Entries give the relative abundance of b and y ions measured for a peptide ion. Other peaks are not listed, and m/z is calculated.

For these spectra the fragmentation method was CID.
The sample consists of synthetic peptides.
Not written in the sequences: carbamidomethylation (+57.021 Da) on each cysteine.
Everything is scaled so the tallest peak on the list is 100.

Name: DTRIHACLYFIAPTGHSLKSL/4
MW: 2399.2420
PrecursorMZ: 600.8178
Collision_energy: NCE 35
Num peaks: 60
219.134 5 y2+
228.806 2 y6+++
232.126 1 b6+++
243.637 1 b4++
312.167 5 b5++
342.706 6 y6++
347.229 2 y3+
347.685 7 b6++
371.216 3 y7++
373.183 4 b3+
421.740 2 y8++
424.243 5 y12+++
426.541 5 b10+++
427.701 32 b7++
460.313 3 y4+
464.236 1 b11+++
470.267 57 y9++
478.598 2 y13+++
484.243 41 b8++
486.267 4 b4+
487.915 5 b12+++
505.785 11 y10++
516.292 2 y14+++
520.266 2 b13+++
547.345 8 y5+
553.949 5 b14+++
562.327 16 y11++
565.774 32 b9++
569.636 4 y15+++
572.956 100 b15+++
618.642 5 b16+++
623.326 13 b5+
635.861 12 y12++
639.001 6 y17+++
639.308 82 b10++
647.653 4 b17+++
676.696 2 y18+++
684.404 5 y6+
685.347 5 b18+++
694.363 9 b6+
695.850 52 b11++
717.393 29 y13++
728.046 10 b19+++
728.730 4 y19+++
731.369 46 b12++
741.425 6 y7+
757.056 10 b20+++
773.935 6 y14++
779.895 2 b13++
830.419 2 b14++
842.473 5 y8+
853.950 5 y15++
854.394 7 b7+
889.469 3 y16++
939.526 22 y9+
967.478 4 b8+
1010.563 6 y10+
1027.517 5 b18++
1123.647 1 y11+
1130.541 3 b9+

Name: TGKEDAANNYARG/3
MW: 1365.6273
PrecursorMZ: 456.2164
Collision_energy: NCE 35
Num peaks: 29
159.076 2 b2+
232.140 6 y2+
233.624 3 y4++
266.124 1 b5++
287.171 3 b3+
290.646 9 y5++
301.643 5 b6++
303.178 100 y3+
337.161 28 b7++
347.667 30 y6++
383.186 8 y7++
394.183 29 b8++
416.214 4 b4+
418.704 5 y8++
466.241 60 y4+
476.218 2 y9++
531.241 7 b5+
532.736 27 b10++
540.739 1 y10++
568.254 5 b11++
580.284 43 y5+
602.278 22 b6+
604.786 4 y11++
633.297 5 y12++
673.315 37 b7+
694.327 18 y6+
765.364 1 y7+
787.358 7 b8+
901.401 3 b9+

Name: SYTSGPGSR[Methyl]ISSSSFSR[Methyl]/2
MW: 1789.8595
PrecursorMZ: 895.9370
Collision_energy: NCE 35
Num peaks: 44
251.103 1 b2+
276.167 1 y2+
352.150 5 b3+
423.235 9 y3+
439.182 4 b4+
454.217 10 b9++
496.204 9 b5+
510.267 9 y4+
510.759 11 b10++
527.786 8 y9++
554.275 4 b11++
571.302 5 y10++
593.257 3 b6+
597.299 21 y5+
597.791 7 b12++
599.812 24 y11++
641.307 8 b13++
648.339 36 y12++
650.278 6 b7+
676.849 25 y13++
684.331 36 y6+
684.823 5 b14++
720.365 21 y14++
737.310 8 b8+
758.357 5 b15++
771.363 100 y7+
801.873 5 b16++
852.421 27 y16++
884.447 87 y8+
907.427 13 b9+
1020.511 26 b10+
1054.564 6 y9+
1107.543 30 b11+
1141.596 3 y10+
1194.575 16 b12+
1198.617 3 y11+
1281.607 11 b13+
1295.670 2 y12+
1352.692 4 y13+
1368.639 15 b14+
1439.724 1 y14+
1515.707 25 b15+
1540.771 1 y15+
1602.739 53 b16+

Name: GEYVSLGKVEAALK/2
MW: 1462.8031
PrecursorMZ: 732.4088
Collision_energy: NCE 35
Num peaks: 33
260.197 6 y2+
331.234 5 y3+
350.135 20 b3+
402.271 15 y4+
408.253 2 y8++
417.721 3 b8++
449.203 5 b4+
464.795 2 y9++
467.256 3 b9++
508.311 22 y10++
531.314 10 y5+
536.235 5 b5+
557.845 26 y11++
567.295 7 b11++
602.814 7 b12++
630.382 24 y6+
639.377 77 y12++
649.319 10 b6+
659.356 10 b13++
703.898 100 y13++
706.341 10 b7+
758.477 16 y7+
815.499 89 y8+
834.436 6 b8+
928.583 35 y9+
933.504 13 b9+
1015.615 86 y10+
1062.547 13 b10+
1114.683 11 y11+
1133.584 6 b11+
1204.621 19 b12+
1277.746 4 y12+
1317.705 23 b13+

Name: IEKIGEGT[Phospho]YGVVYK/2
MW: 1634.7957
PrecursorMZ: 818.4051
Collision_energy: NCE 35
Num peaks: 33
243.134 3 b2+
310.176 21 y2+
364.203 1 b7++
371.229 13 b3+
409.245 12 y3+
454.710 1 b8++
484.313 49 b4+
508.313 9 y4+
536.242 1 b9++
541.334 23 b5+
548.242 2 y9++
565.334 11 y5+
576.752 4 y10++
614.286 4 b11++
633.294 6 y11++
663.821 2 b12++
670.377 42 b6+
697.342 100 y12++
727.398 18 b7+
728.398 9 y6+
745.352 10 b13++
761.863 16 y13++
908.412 2 b8+
909.412 8 y7+
966.433 75 y8+
1071.476 4 b9+
1095.476 6 y9+
1152.497 93 y10+
1227.566 11 b11+
1265.581 45 y11+
1326.634 25 b12+
1393.676 4 y12+
1489.697 11 b13+

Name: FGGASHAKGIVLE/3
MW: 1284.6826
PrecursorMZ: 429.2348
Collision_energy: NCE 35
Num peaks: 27
148.060 15 y1+
205.097 6 b2+
261.145 11 y2+
262.119 2 b3+
279.127 3 b6++
314.646 2 b7++
329.710 1 y6++
333.156 5 b4+
360.213 2 y3+
365.229 9 y7++
378.693 2 b8++
407.204 5 b9++
420.188 5 b5+
463.746 6 b10++
473.297 1 y4+
477.274 5 y9++
512.793 5 y10++
513.280 31 b11++
530.318 3 y5+
541.304 23 y11++
557.247 6 b6+
569.822 100 b12++
628.284 2 b7+
658.413 2 y6+
729.451 3 y7+
756.379 2 b8+
926.484 2 b10+

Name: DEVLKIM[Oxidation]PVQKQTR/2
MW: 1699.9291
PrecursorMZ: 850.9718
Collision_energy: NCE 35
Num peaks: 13
344.145 38 b3+
457.229 25 b4+
585.324 12 b5+
622.861 38 y10++
660.379 12 y5+
679.403 25 y11++
698.408 75 b6+
728.937 38 y12++
793.458 88 y13++
856.500 75 y7+
1003.535 100 y8+
1116.619 88 y9+
1244.714 25 y10+

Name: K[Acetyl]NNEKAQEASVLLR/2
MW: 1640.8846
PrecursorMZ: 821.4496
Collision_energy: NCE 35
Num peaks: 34
285.156 7 b2+
288.203 3 y2+
399.199 9 b3+
401.287 15 y3+
492.741 2 b8++
493.785 3 y9++
500.355 8 y4+
528.241 26 b4+
557.833 3 y10++
571.775 1 b10++
587.388 21 y5+
621.310 3 b11++
622.354 3 y11++
656.336 8 b5+
658.425 36 y6+
677.852 2 b12++
679.375 19 y12++
727.373 20 b6+
734.394 1 b13++
736.397 14 y13++
787.467 32 y7+
855.432 10 b7+
915.526 45 y8+
984.474 12 b8+
986.563 100 y9+
1055.512 7 b9+
1114.658 48 y10+
1142.544 3 b10+
1241.612 9 b11+
1243.700 15 y11+
1354.696 7 b12+
1357.743 12 y12+
1467.780 11 b13+
1471.786 1 y13+

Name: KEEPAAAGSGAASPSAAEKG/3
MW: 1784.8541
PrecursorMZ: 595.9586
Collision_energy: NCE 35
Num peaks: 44
330.172 27 y7++
333.177 27 y3+
349.179 1 b7++
373.688 18 y8++
387.187 3 b3+
404.214 9 y4+
409.206 9 y9++
421.206 4 b9++
444.725 4 y10++
449.717 7 b10++
473.235 5 y11++
475.251 13 y5+
484.240 3 b4+
485.235 24 b11++
516.751 5 y12++
520.754 78 b12++
545.262 8 y13++
555.277 28 b5+
562.283 11 y6+
564.270 85 b13++
580.781 24 y14++
612.796 9 b14++
616.299 2 y15++
626.314 9 b6+
651.818 3 y16++
656.312 20 b15++
659.336 80 y7+
691.831 11 b16++
697.352 8 b7+
700.344 5 y17++
727.350 81 b17++
746.368 43 y8+
754.373 4 b8+
764.866 5 y18++
791.871 100 b18++
817.405 17 y9+
829.387 7 y19++
841.405 4 b9+
888.442 3 y10+
898.427 3 b10+
945.464 2 y11+
969.464 7 b11+
1040.501 6 b12+
1127.533 8 b13+

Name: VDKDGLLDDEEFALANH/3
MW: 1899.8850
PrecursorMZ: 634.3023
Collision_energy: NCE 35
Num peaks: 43
215.103 3 b2+
227.624 1 y4++
263.143 1 y5++
270.120 12 y2+
336.677 12 y6++
341.157 45 y3+
343.198 3 b3+
371.211 2 b7++
401.198 2 y7++
428.724 6 b8++
454.241 93 y4+
458.225 5 b4+
465.719 2 y8++
486.238 11 b9++
515.246 3 b5+
523.233 2 y9++
525.278 100 y5+
550.759 19 b10++
580.746 3 y10++
615.280 34 b11++
628.330 3 b6+
672.346 96 y6+
688.814 18 b12++
693.830 2 y12++
722.341 4 y13++
724.333 25 b13++
741.414 22 b7+
779.855 2 y14++
780.875 32 b14++
801.389 34 y7+
816.394 12 b15++
843.902 28 y15++
856.441 18 b8+
873.415 9 b16++
901.416 15 y16++
930.432 6 y8+
971.468 10 b9+
1045.458 6 y9+
1100.511 7 b10+
1160.485 4 y10+
1229.553 12 b11+
1376.622 1 b12+
1447.659 2 b13+

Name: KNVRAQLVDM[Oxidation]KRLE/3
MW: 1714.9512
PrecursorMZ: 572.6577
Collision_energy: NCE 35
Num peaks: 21
261.145 18 y2+
346.692 32 y5++
404.205 7 y6++
405.751 11 b7++
417.246 7 y3+
453.739 7 y7++
455.285 14 b8++
498.315 7 b4+
510.281 4 y8++
512.799 21 b9++
687.880 7 y11++
692.376 14 y5+
697.410 7 b6+
728.414 7 b12++
737.414 18 y12++
794.435 100 y13++
807.403 25 y6+
810.494 7 b7+
906.471 7 y7+
909.563 4 b8+
1024.590 14 b9+

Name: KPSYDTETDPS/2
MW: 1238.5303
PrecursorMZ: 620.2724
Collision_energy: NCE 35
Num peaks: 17
203.103 30 y2+
313.187 1 b3+
318.130 7 y3+
411.187 2 b7++
419.177 3 y4+
476.250 5 b4+
519.225 8 b9++
548.220 3 y5+
567.751 10 b10++
591.277 5 b5+
649.268 1 y6+
692.325 2 b6+
764.294 3 y7+
821.368 8 b7+
922.415 13 b8+
1014.390 2 y9+
1037.442 100 b9+